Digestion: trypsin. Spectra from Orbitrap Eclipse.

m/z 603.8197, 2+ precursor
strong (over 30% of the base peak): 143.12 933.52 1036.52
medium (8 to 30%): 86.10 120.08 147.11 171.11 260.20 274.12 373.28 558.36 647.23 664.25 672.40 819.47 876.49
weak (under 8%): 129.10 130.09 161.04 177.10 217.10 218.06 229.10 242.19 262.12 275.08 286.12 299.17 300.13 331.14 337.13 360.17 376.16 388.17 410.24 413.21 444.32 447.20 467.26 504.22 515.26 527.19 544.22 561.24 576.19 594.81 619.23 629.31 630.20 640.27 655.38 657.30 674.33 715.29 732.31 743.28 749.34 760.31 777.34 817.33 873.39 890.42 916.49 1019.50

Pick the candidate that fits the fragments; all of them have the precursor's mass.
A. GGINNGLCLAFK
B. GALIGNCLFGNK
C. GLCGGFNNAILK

C fits best. Match counts for b and y ions: 1 for A, 2 for B and 16 for C.

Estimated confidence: 99%
Assigned peaks:
mz,ion
143.12,a2
1036.52,y10
933.52,y9
672.40,y6
171.11,b2
876.49,y8
260.20,y2
819.47,y7
86.10,immonium L/I
147.11,y1
120.08,immonium F
558.36,y5
274.12,b3
373.28,y3
444.32,y4
130.09,y1-NH3
300.13,int(NNA)
331.14,b4
129.10,y1-H2O
413.21,int(NNAI)
1019.50,y10-NH3
410.24,y7++
655.38,y6-NH3
217.10,int(LC)
360.17,a5
447.20,int(FNNA)
161.04,int(CG)
218.06,int(CGG)
388.17,b5
376.16,int(FNN)
817.33,b9-NH3
242.19,y2-H2O
916.49,y9-NH3
262.12,int(FN)
594.81,precursor-H2O++
299.17,int(NAI)
467.26,y9++